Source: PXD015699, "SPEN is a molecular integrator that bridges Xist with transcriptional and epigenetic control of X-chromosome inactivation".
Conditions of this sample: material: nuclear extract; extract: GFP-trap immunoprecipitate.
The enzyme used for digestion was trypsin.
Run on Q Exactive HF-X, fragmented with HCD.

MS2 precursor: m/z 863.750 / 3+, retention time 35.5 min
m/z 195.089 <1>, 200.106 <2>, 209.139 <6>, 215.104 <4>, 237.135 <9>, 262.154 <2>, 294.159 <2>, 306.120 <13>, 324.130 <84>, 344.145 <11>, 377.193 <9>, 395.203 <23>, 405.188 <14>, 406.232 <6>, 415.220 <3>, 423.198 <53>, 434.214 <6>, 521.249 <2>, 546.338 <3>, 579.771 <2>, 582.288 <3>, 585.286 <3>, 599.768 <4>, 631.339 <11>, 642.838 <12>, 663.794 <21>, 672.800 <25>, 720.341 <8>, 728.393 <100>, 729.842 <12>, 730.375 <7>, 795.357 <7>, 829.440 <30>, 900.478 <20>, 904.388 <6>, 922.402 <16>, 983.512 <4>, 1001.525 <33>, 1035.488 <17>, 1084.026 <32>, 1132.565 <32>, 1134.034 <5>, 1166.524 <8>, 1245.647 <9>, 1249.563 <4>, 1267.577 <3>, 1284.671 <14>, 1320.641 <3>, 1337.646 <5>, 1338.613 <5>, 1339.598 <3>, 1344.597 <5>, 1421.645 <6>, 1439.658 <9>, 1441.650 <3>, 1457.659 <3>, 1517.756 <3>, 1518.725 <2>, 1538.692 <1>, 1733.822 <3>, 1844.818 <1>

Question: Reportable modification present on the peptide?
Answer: Nope.

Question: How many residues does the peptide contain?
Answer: Peptide length = 26 residues.

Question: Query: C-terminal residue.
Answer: It is lysine (K).

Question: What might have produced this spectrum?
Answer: EGHVPGAAHSEGSQIMTATPPQTSAK
Certainty: almost certain

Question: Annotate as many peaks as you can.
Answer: y7 = 728.39, b3 = 324.13, b4 = 423.20, y10 = 1001.53, y22^2 = 1084.03, y11 = 1132.57, y8 = 829.44, b14^2 = 672.80, a4 = 395.20, b14-18^2 = 663.79, y9 = 900.48, y21^2 = 1035.49, b4-18 = 405.19, b3-18 = 306.12, y6 = 631.34, y12 = 1245.65, b15-18 = 1439.66, int HV = 237.14, b15-18^2 = 720.34, y4 = 406.23, int HV-28 = 209.14, int PGAAH = 434.21, b23-18^2 = 1134.03, b14 = 1344.60, b13-18^2 = 599.77, y10-18 = 983.51, y8^2 = 415.22, y15 = 1517.76, int PPQTSA = 582.29, y17 = 1733.82, int PGAAHS = 521.25, b19-17 = 1844.82, int GH = 195.09

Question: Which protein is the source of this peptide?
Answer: Protein Shroom3 (Shroom3, Q9QXN0), residues 1571 to 1596.

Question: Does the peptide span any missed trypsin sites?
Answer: Count: 0.

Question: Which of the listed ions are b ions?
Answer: b3, b4 and b14.